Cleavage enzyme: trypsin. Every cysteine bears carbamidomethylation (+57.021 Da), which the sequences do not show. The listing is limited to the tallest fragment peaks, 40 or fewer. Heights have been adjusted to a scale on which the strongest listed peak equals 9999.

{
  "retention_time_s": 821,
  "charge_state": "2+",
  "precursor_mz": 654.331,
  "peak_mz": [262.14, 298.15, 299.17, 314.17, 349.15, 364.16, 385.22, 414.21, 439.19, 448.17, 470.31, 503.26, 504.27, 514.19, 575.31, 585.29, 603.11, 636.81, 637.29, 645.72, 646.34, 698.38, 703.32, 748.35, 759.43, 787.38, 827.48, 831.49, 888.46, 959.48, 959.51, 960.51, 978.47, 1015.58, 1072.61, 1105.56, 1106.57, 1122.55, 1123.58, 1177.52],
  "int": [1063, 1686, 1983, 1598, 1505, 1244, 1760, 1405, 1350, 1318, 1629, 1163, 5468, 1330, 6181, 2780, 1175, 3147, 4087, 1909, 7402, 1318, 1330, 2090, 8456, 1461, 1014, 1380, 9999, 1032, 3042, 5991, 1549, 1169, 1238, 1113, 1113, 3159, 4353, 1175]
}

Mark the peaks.
262.14 (y2), 504.27 (y4), 575.31 (y5), 646.34 (y6), 759.43 (y7), 888.46 (y8), 959.51 (y9), 1122.55 (y10), 349.15 (b3), 1105.56 (y10-NH3), 787.38 (b8-NH3), 314.17 (int(AEL)), 1106.57 (y10-NH3 13C)

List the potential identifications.
GQYAELAAEIDK
P(correct): 99%

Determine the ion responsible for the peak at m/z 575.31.
m/z 575.31: y5, the last 5 residues (AEIDK), charge 1+.